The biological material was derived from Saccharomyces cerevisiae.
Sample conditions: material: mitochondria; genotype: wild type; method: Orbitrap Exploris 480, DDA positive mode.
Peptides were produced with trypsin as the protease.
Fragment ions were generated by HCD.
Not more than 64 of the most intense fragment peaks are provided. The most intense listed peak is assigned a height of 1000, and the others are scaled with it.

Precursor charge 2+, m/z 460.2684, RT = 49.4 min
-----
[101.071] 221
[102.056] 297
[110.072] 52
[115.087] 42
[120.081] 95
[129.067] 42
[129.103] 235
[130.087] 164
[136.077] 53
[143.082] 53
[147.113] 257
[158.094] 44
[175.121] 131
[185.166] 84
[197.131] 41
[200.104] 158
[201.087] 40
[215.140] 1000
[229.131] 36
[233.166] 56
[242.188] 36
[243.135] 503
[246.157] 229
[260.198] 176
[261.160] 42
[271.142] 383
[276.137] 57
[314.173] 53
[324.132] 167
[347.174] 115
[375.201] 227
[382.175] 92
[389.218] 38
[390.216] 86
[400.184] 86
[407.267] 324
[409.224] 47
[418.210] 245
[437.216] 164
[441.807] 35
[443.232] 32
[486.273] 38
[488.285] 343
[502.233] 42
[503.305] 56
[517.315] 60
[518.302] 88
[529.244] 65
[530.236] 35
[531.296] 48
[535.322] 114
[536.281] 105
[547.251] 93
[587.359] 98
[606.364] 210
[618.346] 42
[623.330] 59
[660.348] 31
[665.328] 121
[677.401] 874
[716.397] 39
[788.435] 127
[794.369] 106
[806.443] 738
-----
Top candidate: IEAAQFLK
Reliability: confident, 99%
Precursor error: +5.2 ppm; Bond coverage: 7 of 7; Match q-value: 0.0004; Cleavage: one end was not made by the enzyme; Order not shown by the fragments: none
Peak assignments: {"215.14": "a2", "677.40": "y6", "806.44": "y7", "243.14": "b2", "271.14": "internal AAQ", "407.27": "y3", "102.06": "immonium E", "147.11": "y1", "418.21": "internal AAQF", "129.10": "y1-18", "101.07": "immonium Q", "606.36": "y5", "260.20": "y2", "130.09": "y1-17", "200.10": "internal AQ", "788.44": "y7-18", "347.17": "internal AQF", "535.32": "y4", "120.08": "immonium F", "518.30": "y4-17", "400.18": "internal EAAQ", "517.32": "y4-18", "276.14": "internal QF", "233.17": "internal FL-28", "143.08": "internal AA", "314.17": "b3", "115.09": "internal AA-28", "261.16": "internal FL", "201.09": "internal EA", "389.22": "internal QFL", "242.19": "y2-18"}